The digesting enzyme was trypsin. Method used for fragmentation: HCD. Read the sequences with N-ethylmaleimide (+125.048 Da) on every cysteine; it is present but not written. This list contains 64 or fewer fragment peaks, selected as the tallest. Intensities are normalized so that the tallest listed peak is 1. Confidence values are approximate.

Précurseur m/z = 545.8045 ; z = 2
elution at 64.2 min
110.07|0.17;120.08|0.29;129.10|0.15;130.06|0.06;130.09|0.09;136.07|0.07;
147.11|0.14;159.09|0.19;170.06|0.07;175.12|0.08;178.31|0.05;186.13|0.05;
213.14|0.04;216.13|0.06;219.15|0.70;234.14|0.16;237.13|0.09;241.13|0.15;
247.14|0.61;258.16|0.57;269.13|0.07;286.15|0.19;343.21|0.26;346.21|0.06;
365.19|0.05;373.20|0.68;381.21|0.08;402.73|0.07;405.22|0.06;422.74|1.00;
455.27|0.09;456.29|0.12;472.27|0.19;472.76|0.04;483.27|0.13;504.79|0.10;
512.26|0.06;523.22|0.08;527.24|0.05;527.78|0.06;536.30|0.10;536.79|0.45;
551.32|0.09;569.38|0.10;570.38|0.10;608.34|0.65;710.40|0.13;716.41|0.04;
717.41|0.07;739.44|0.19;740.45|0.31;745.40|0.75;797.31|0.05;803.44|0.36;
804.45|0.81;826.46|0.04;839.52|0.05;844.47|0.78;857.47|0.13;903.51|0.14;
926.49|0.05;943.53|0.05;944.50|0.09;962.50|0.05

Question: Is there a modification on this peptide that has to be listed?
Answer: No reportable modification.

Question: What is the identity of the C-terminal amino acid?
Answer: K = lysine.

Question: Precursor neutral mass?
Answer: Using (m/z − 1.00728) × 2, the mass is 1089.594 Da.

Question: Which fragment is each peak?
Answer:
mz,ion
147.11,y1
234.14,y2
381.21,y3
551.32,y5
608.34,y6
745.40,y7
373.20,y7++
844.47,y8
422.74,y8++
943.53,y9
472.27,y9++
247.14,b2
346.21,b3
483.27,b4
710.40,b7
857.47,b8
944.50,b9
129.10,y1-H2O
130.09,y1-NH3
216.13,y2-H2O
826.46,y8-H2O
926.49,b9-H2O
219.15,a2
455.27,a4
237.13,int. VH
365.19,int. HGGL
110.07,imm H
120.08,imm F

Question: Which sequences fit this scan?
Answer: FVVHGGLFSK
How sure: confident